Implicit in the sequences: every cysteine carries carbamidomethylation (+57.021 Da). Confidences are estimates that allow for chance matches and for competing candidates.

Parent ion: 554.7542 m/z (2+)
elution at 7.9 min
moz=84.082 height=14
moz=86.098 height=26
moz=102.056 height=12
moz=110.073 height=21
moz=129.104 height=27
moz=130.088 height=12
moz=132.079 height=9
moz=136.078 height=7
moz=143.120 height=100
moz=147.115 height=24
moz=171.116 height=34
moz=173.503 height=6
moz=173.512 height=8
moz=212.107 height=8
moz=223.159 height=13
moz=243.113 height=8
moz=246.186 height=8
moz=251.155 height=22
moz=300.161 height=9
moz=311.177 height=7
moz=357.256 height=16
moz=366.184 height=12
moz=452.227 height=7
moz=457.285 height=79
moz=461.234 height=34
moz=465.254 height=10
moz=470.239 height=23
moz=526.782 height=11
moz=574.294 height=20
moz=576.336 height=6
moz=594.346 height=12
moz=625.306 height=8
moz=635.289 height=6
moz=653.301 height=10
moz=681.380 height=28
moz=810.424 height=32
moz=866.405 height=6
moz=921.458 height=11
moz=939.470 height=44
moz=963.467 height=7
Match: no reliable match
Observed mass: 1107.494 Da

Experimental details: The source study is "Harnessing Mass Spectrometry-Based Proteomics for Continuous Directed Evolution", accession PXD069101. The biological source of the sample is Saccharomyces cerevisiae. Sample conditions: method: nano C18 LC, Orbitrap Fusion DDA, label-free. Enzyme: trypsin. Precursor fragmentation: HCD.